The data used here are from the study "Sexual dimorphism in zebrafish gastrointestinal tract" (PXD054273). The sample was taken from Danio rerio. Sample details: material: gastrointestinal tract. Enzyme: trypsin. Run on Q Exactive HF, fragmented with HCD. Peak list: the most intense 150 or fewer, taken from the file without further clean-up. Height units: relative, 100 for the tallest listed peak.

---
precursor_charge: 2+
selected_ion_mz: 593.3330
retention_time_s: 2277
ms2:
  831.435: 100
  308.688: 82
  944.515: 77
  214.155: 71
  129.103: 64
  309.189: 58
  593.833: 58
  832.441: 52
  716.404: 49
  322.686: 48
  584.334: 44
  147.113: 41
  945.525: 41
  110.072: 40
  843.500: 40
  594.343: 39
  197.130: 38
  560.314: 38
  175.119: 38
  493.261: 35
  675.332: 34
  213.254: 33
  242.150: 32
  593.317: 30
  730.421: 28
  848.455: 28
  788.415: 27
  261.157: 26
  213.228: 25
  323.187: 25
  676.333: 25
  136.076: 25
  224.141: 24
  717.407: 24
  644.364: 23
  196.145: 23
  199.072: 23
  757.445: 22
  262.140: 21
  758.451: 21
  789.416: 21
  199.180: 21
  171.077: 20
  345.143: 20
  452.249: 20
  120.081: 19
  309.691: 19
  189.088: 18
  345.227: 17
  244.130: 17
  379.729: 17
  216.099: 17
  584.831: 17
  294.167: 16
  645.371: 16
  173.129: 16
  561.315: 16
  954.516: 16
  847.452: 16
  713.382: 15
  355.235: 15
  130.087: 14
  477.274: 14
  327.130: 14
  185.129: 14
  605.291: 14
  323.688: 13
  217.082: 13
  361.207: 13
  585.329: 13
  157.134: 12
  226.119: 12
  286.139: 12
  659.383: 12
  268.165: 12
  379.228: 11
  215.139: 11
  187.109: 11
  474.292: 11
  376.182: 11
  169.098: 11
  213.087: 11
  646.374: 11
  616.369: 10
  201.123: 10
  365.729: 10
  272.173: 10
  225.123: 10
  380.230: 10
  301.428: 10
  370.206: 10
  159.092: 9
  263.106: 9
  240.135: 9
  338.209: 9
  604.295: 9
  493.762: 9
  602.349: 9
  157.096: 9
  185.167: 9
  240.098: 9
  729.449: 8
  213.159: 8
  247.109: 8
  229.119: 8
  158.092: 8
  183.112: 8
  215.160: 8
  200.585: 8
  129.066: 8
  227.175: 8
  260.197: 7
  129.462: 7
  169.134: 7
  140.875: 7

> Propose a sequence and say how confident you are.
QLLN[Deamidated]GVSQAVR
Estimated probability: 99%

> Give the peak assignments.
y1-NH3 158.09
y1 175.12
a2 214.16
a2 iso1 215.16
b2-H2O 224.14
b2-NH3 225.12
int. GVS-H2O 226.12
b2 242.15
int. GVS 244.13
int. LN[Deamidated]G 286.14
b3-NH3 338.21
y3 345.23
b3 355.24
b4-H2O 452.25
y5 560.31
y5 iso1 561.32
y6 659.38
b7 713.38
y7 716.40
y7 iso1 717.41
y8 831.44
y8 iso1 832.44
y9 944.52
y9 iso1 945.53

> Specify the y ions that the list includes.
y1, y3, y5, y6, y7, y8 and y9.

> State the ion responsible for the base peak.
Ion: y8. m/z: 831.435. Corresponds to the last 8 residues (NGVSQAVR), charge 1+.

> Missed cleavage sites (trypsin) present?
Missed sites: 0.

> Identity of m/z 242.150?
m/z 242.150: b2, the first 2 residues (QL), charge 1+.